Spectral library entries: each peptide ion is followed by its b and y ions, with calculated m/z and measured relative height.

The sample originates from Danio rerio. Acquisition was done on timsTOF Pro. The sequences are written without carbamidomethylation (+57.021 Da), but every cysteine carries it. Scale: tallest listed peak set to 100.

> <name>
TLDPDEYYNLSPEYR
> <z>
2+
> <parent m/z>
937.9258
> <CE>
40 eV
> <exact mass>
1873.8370
No.,mz,Height,assignment
1,215.139,46,b2
2,330.166,52,b3
3,338.182,25,y2
4,427.219,37,b4
5,467.225,20,y3
6,542.246,37,b5
7,564.278,100,y4
8,651.310,40,y5
9,671.288,35,b6
10,764.394,28,y6
11,834.352,46,b7
12,878.437,29,y7
13,997.415,9,b8
14,1041.500,27,y8
15,1204.563,36,y9
16,1224.542,65,b10
17,1660.713,21,y13

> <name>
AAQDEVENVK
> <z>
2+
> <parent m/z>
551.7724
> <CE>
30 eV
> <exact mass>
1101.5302
No.,mz,Height,assignment
1,246.181,50,y2
2,360.224,55,y3
3,386.167,74,b4
4,489.267,100,y4
5,515.210,10,b5
6,588.335,54,y5
7,717.378,38,y6
8,832.405,77,y7
9,960.463,24,y8
10,1031.500,13,y9

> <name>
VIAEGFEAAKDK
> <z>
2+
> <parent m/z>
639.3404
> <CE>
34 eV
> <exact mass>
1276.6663
No.,mz,Height,assignment
1,213.160,7,b2
2,262.140,29,y2
3,284.197,16,b3
4,390.235,18,y3
5,413.239,6,b4
6,461.272,58,y4
7,470.261,6,b5
8,532.309,51,y5
9,617.329,8,b6
10,661.352,23,y6
11,746.372,8,b7
12,808.420,27,y7
13,817.409,8,b8
14,865.441,35,y8
15,888.446,4,b9
16,994.484,51,y9
17,1065.521,100,y10
18,1131.568,2,b11
19,1178.605,2,y11

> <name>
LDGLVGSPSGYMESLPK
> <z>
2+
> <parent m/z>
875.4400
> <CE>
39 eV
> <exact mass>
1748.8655
No.,mz,Height,assignment
1,229.118,59,b2
2,244.166,49,y2
3,286.140,90,b3
4,357.250,12,y3
5,399.224,100,b4
6,444.282,10,y4
7,498.292,81,b5
8,555.314,24,b6
9,573.324,26,y5
10,642.346,45,b7
11,704.365,42,y6
12,739.398,35,b8
13,826.430,10,b9
14,867.428,56,y7
15,924.450,36,y8
16,1011.482,22,y9
17,1046.515,26,b11
18,1108.534,68,y10
19,1195.566,56,y11
20,1252.588,77,y12
21,1351.656,42,y13

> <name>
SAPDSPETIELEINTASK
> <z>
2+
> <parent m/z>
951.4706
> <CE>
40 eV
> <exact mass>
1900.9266
No.,mz,Height,assignment
1,305.182,13,y3
2,458.188,43,b5
3,520.273,25,y5
4,633.357,100,y6
5,684.284,43,b7
6,898.415,13,b9
7,1004.526,38,y9
8,1027.458,29,b10

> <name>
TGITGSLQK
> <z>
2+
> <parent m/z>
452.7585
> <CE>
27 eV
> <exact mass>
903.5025
No.,mz,Height,assignment
1,272.160,4,b3
2,275.171,21,y2
3,373.208,14,b4
4,388.255,19,y3
5,430.230,4,b5
6,475.287,8,y4
7,517.262,14,b6
8,532.309,64,y5
9,633.357,100,y6
10,746.441,34,y7
11,758.404,10,b8
12,803.462,37,y8

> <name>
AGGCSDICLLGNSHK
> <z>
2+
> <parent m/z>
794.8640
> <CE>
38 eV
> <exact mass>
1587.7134
No.,mz,Height,assignment
1,284.172,21,y2
2,346.118,6,b4
3,371.204,25,y3
4,433.150,6,b5
5,485.247,24,y4
6,542.268,100,y5
7,548.177,22,b6
8,655.352,25,y6
9,661.261,22,b7
10,768.436,20,y7
11,821.292,37,b8
12,928.467,20,y8
13,934.376,21,b9
14,1041.551,15,y9
15,1047.460,23,b10
16,1156.578,37,y10
17,1243.610,20,y11
18,1305.556,6,b13